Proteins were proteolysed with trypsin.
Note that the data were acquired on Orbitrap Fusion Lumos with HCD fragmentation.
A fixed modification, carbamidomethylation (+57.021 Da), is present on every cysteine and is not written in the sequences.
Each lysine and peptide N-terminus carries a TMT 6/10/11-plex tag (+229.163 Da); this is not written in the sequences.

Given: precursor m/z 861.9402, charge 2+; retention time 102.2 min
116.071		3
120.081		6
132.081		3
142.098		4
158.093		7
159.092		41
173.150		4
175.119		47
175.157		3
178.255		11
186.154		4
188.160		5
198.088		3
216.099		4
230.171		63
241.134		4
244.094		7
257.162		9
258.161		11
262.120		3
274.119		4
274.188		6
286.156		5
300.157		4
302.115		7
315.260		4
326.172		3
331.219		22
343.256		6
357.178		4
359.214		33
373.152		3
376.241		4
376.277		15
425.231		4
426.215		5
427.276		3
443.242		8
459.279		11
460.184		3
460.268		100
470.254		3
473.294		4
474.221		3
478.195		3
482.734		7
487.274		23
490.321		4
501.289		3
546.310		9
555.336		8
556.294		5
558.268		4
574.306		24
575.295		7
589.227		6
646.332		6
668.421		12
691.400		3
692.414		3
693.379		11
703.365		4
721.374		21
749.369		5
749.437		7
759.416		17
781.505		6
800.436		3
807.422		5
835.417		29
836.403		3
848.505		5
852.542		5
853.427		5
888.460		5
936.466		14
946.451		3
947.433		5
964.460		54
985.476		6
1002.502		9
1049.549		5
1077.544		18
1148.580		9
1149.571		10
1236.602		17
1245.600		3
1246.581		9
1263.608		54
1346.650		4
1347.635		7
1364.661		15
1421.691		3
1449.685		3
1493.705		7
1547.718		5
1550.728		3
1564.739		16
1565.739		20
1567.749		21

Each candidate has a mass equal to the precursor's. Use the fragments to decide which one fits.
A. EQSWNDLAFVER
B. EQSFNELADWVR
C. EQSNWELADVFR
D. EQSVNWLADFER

EQSFNELADWVR, candidate B.

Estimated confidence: firm, 99%
Peak labels: 460.268 (y3); 230.171 (whole tag); 1263.608 (b9); 964.460 (b6); 175.119 (y1); 159.092 (imm(W)); 359.214 (b1); 835.417 (b5); 574.306 (b3); 487.274 (b2); 331.219 (a1); 721.374 (b4); 1077.544 (b7); 1236.602 (y10); 759.416 (y6); 1364.661 (y11); 936.466 (a6); 693.379 (a4); 258.161 (WV-CO internal); 459.279 (a2); 1149.571 (y9); 1246.581 (b9-NH3); 1148.580 (b8); 1002.502 (y8); 546.310 (a3); 257.162 (y2-NH3); 443.242 (y3-NH3); 302.115 (DW internal); 244.094 (NE internal); 158.093 (y1-NH3); 1347.635 (y11-NH3); 575.295 (y4); 274.188 (y2); 646.332 (y5); 985.476 (y8-NH3); 120.081 (imm(F)); 286.156 (WV internal); 947.433 (b6-NH3); 853.427 (prec-NH3++); 888.460 (y7); 556.294 (b3-H2O); 1049.549 (a7); 807.422 (a5); 558.268 (y4-NH3); 274.119 (DW-CO internal); 300.157 (LAD internal); 216.099 (QS internal); 357.178 (NEL internal); 1346.650 (y11-H2O); 703.365 (b4-H2O); 1245.600 (b9-H2O); 262.120 (FN internal); 478.195 (SFNE internal); 1421.691 (a10); 1449.685 (b10); 198.088 (QS-H2O internal); 946.451 (b6-H2O); 373.152 (ADW internal)